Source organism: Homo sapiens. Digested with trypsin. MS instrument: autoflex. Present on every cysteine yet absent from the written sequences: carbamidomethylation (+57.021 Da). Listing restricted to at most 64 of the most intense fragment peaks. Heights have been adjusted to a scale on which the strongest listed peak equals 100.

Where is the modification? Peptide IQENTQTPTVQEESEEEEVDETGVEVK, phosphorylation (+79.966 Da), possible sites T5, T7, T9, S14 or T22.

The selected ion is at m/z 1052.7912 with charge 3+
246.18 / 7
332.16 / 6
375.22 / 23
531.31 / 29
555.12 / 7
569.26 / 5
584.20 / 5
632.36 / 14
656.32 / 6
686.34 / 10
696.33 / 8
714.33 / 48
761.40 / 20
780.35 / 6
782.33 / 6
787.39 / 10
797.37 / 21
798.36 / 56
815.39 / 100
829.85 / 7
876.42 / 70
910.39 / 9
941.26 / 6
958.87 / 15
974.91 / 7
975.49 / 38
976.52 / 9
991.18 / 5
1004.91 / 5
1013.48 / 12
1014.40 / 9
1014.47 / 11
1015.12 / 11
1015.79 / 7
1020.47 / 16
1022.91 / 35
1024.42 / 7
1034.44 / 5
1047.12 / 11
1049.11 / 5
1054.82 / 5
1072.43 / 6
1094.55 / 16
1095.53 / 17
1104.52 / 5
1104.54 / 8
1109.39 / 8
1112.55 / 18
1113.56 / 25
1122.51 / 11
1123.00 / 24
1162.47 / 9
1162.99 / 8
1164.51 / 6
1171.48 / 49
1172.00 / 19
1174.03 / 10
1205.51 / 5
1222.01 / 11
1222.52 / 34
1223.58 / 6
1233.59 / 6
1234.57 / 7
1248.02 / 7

The modification is assigned to S14: IQENTQTPTVQEES[Phospho]EEEEVDETGVEVK. Fits S14, not T9: y16²⁺ at 958.87, y17²⁺ at 1022.91 and b10 at 1112.55. Evidence: b7 at 815.39, y17²⁺ at 1022.91 and y20²⁺ at 1171.48. Fits S14. Does not fit T7. The assignment to S14 agrees with y7 at 761.40, y8 at 876.42 and y9 at 975.49, while the assignment to T22 does not.

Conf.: almost certain
Fragment matches: y2 at 246.18 | y3 at 375.22 | y5 at 531.31 | b5-NH3 at 569.26 | y6 at 632.36 | a6 at 686.34 | b6-H2O at 696.33 | b6 at 714.33 | y7 at 761.40 | a7 at 787.39 | b7-H2O at 797.37 | b7-NH3 at 798.36 | b7 at 815.39 | y8 at 876.42 | y16²⁺ at 958.87 | y9 at 975.49 | b9 at 1013.48 | y17-NH3²⁺ at 1014.40 | y17²⁺ at 1022.91 | prec-NH3³⁺ at 1047.12 | y18²⁺ at 1072.43 | b10-H2O at 1094.55 | b10-NH3 at 1095.53 | y10 at 1104.54 | b10 at 1112.55 | b10 13C at 1113.56 | y20-H3PO4²⁺ at 1122.51 | y20-H2O²⁺ at 1162.47 | y20-NH3²⁺ at 1162.99 | y20²⁺ at 1171.48 | y21²⁺ at 1222.01 | b11-NH3 at 1223.58 | y11 at 1233.59